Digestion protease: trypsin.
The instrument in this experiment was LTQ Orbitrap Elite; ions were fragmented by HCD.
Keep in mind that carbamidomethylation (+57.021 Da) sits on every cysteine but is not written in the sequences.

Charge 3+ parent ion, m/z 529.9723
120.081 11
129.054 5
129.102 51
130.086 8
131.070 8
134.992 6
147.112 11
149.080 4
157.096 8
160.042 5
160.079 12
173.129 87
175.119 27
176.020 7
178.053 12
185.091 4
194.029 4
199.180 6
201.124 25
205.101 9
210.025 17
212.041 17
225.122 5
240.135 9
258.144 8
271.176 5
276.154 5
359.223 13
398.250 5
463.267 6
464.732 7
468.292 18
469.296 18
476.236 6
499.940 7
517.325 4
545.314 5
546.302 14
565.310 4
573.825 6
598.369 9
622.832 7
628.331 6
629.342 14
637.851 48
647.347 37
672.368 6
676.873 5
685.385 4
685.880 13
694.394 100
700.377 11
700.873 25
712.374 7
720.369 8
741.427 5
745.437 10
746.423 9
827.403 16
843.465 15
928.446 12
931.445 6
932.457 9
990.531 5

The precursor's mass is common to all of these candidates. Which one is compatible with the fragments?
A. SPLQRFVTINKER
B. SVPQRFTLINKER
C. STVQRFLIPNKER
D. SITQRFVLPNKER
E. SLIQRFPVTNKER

E (SLIQRFPVTNKER). For the b and y ions, the match counts are 3 for A, 2 for B, 2 for C, 4 for D and 12 for E.

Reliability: very high, 99%
Matched peaks:
120.081	imm F
173.129	a2
175.119	y1
201.124	b2
240.135	internal-KE-H2O
258.144	internal-KE
398.250	internal-IQR
463.267	y11(3+)
546.302	y4
565.310	y9-NH3(2+)
573.825	y9(2+)
598.369	b5
629.342	y5-H2O
637.851	y10(2+)
647.347	y5
685.385	y11-H2O(2+)
685.880	y11-NH3(2+)
694.394	y11(2+)
745.437	b6
746.423	y6
843.465	y7
990.531	y8